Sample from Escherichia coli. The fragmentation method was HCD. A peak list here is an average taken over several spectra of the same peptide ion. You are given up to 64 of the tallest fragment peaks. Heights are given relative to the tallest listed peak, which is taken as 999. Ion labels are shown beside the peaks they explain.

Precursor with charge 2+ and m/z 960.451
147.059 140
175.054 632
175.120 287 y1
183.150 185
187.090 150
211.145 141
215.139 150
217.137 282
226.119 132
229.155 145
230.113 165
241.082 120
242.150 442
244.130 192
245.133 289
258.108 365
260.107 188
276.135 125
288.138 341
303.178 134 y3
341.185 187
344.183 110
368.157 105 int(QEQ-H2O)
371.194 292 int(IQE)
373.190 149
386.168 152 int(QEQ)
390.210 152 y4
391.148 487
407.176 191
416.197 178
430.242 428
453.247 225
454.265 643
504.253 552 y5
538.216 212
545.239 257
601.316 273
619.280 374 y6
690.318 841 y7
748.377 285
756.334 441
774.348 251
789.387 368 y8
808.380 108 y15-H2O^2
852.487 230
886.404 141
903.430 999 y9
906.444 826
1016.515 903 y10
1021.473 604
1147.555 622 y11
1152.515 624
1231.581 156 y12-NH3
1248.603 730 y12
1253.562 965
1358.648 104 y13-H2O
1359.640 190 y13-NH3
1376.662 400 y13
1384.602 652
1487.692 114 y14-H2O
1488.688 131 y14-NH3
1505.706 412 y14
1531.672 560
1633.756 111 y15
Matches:
1) (+42.01)-MIQEQTMLNVADNSGAR, probability 0.99
Modifications: acetylation on the N-terminus | Molecular formula: C77H130N24O29S2 | Protein: Large ribosomal subunit protein uL14 (rplN, P0ADY3) | Protein's organism: Escherichia coli | Stretches of unproven order: M1-I2, G15-A16